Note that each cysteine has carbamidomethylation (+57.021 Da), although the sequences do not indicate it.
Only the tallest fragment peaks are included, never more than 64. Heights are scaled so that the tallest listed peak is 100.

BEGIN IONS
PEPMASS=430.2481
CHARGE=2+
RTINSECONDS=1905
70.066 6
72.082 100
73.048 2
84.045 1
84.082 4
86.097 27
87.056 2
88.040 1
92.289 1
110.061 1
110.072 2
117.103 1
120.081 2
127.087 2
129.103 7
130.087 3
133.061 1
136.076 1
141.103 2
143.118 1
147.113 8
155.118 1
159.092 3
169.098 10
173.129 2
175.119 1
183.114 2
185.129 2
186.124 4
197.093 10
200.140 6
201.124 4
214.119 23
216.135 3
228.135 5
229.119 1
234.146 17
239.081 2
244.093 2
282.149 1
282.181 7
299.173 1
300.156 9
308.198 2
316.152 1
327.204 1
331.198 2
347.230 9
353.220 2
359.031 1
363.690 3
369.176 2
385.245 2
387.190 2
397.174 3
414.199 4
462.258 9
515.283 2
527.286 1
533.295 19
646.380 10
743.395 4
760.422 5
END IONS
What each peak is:
72.082 Imm-V
84.082 Imm-K-NH3
86.097 Imm-L/I
87.056 Imm-N
88.040 Imm-D
129.103 y1-H2O
130.087 y1-NH3
147.113 y1
173.129 LS-CO internal
183.114 LS-H2O internal
185.129 IA internal
186.124 a2
197.093 b2-NH3
200.140 NI-CO internal
201.124 LS internal
214.119 b2
216.135 y2-H2O
228.135 NI internal
229.119 DL internal
234.146 y2
299.173 NIA internal
300.156 IAD internal
316.152 DLS internal
327.204 b3
347.230 y3
387.190 ADLS internal
414.199 NIAD internal
462.258 y4
515.283 y5-H2O
533.295 y5
646.380 y6
743.395 y7-NH3
760.422 y7
Assignment: VNIADLSK
Posterior probability: 99%
Other possibilities: none close
Mods: none
Formula: C37H66N10O13
Mass error: +0.7 ppm
Explained intensity: 82%
Cleavages seen: 7 of 7
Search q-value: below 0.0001
Precursor neutral mass: 858.482 Da
Residues whose order the peaks leave open: none

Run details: Sampled organism(s): Fusarium graminearum. Sample conditions: extract: stress granule-enriched fraction. Protein cleavage by trypsin. What were the spectra measured on? Q Exactive.